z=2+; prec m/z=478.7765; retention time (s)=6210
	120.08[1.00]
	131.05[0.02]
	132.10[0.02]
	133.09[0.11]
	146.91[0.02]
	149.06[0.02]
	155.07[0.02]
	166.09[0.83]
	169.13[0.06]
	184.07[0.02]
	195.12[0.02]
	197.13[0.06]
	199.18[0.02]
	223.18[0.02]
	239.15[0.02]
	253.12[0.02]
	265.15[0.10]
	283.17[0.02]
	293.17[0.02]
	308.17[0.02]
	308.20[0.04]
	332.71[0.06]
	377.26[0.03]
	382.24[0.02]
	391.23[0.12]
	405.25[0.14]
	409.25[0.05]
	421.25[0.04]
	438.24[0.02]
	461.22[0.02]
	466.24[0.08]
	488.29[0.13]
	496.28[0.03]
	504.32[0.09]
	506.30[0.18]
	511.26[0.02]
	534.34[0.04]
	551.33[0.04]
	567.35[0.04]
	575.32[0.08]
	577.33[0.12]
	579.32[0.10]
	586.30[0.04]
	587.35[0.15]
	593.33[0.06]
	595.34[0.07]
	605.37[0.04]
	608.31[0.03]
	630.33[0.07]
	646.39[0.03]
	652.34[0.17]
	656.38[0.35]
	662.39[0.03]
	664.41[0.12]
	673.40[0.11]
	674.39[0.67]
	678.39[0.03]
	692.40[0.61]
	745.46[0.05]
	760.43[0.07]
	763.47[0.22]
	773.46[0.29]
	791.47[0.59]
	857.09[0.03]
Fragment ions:
120.08	F immonium
166.09	y1
169.13	a2
197.13	b2
265.15	y2
308.20	int PPL
391.23	b4
405.25	int PPPL
409.25	int PPLT
496.28	int PPLTS
504.32	b5
506.30	int PPPLT
587.35	b6-H2O
593.33	int PPPLTS
595.34	int PPLTSV
605.37	b6
664.41	a7
674.39	b7-H2O
692.40	b7
760.43	y7
763.47	a8
773.46	b8-H2O
791.47	b8
Peptide call: VPPPLTSVF (98%)
Mods: none | Chemical formula: C47H73N9O12 | Theoretical neutral mass: 955.5379 Da | Cleavages seen: 6 of 8 | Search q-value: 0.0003 | Source protein: Nuclear pore complex protein Nup98-Nup96 (NUP98, P52948) | Order taken from the database: V1-P2

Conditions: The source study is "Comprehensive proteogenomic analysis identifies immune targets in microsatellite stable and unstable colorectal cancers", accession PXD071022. Biological source: Homo sapiens. Sample conditions: material: primary tumor tissue (colon); clinical group: gastrointestinal stromal tumor; extract: HLA class I peptides (W6/32 immunoprecipitation). Sample preparation did not include digestion with a protease. Instrument | Orbitrap Ascend.